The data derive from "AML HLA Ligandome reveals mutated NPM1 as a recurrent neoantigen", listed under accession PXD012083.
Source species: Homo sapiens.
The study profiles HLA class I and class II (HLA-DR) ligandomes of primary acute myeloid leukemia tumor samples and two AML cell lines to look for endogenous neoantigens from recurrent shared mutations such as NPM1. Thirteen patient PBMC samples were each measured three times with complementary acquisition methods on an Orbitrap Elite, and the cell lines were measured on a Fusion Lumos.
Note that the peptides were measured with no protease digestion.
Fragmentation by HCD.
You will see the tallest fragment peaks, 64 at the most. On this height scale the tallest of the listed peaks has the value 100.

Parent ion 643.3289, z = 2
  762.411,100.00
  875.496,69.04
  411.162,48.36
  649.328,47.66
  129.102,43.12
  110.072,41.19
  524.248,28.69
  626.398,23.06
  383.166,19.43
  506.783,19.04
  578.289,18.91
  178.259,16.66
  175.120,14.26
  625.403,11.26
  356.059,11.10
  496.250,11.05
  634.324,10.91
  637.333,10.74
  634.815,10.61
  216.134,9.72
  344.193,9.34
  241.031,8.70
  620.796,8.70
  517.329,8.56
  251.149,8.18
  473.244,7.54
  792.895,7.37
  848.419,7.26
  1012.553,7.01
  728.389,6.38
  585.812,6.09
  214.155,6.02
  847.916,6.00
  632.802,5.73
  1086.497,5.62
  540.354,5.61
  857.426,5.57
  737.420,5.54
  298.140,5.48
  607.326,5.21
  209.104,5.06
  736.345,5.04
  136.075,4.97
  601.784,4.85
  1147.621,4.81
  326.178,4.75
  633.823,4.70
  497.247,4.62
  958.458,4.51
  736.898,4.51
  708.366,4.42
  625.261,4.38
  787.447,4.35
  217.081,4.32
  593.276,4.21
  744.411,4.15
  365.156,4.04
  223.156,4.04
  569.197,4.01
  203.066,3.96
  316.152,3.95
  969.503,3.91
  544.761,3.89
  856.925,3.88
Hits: {"DSAHLLASSTQR": "very high"}
Intensity explained: 62%; Cleavages seen: 8 of 11; Protein: AP-3 complex subunit delta-1 (AP3D1, O14617); Location: 464-475; Neutral mass: 1284.643 Da
Assignments: [(175.120, "y1"), (578.289, "y5"), (649.328, "y6"), (762.411, "y7"), (875.496, "y8"), (1012.553, "y9"), (506.783, "y9(2+)"), (585.812, "y11(2+)"), (203.066, "b2"), (411.162, "b4"), (524.248, "b5"), (637.333, "b6"), (708.366, "b7"), (473.244, "y4-H2O"), (744.411, "y7-H2O"), (383.166, "a4"), (496.250, "a5"), (634.324, "p-H2O(2+)"), (634.815, "p-NH3(2+)"), (209.104, "int(AH)"), (223.156, "int(HL-CO)"), (251.149, "int(HL)"), (110.072, "imm(H)")]